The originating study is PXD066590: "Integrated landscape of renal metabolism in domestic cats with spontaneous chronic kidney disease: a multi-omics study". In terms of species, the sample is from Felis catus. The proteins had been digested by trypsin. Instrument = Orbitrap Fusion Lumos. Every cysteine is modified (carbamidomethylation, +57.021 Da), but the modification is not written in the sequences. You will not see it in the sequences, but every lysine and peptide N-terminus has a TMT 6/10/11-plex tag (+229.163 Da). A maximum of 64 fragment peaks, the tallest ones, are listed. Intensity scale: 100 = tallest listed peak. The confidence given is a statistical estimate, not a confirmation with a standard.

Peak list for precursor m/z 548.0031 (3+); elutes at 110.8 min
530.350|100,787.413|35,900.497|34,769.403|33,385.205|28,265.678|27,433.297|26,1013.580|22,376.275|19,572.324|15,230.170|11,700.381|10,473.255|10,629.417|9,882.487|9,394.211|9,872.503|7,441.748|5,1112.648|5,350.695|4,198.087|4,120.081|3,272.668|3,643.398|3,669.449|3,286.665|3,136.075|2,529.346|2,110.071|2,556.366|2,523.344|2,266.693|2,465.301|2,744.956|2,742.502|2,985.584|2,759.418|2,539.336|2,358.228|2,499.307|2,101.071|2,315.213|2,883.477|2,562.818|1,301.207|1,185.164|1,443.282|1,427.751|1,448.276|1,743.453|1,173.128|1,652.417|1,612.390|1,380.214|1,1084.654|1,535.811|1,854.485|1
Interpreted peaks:
m/z 376.275: y1 +K
m/z 433.297: y2 +G
m/z 530.350: y3 +P
m/z 265.678: y3 2+
m/z 629.417: y4 +V
m/z 315.213: y4 2+
m/z 742.502: y5 +L
m/z 358.228: b1 +Q
m/z 473.255: b2 +D
m/z 572.324: b3 +V
m/z 700.381: b4 +Q
m/z 787.413: b5 +S
m/z 900.497: b6 +L
m/z 1013.580: b7 +L
m/z 1112.648: b8 +V
m/z 612.390: y4-NH3
m/z 769.403: b5-H2O
m/z 882.487: b6-H2O
m/z 883.477: b6-NH3
m/z 759.418: a5
m/z 872.503: a6
m/z 985.584: a7
m/z 1084.654: a8
m/z 101.071: imm. Q
m/z 230.170: tag ion
Likeliest peptide: QDVQSLLVPGK, probability 0.99
Theoretical neutral mass: 1640.9867 Da; Error: +0.5 ppm; Cleavages seen: 10 of 10; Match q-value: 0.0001; Protein match: Saccharopine dehydrogenase (NAD(+), L-glutamate-forming) (AASS, A0ABI7W0N0); Residues: 396-406; Species: Felis catus; Precursor neutral mass: 1640.987 Da; Stretches of unproven order: none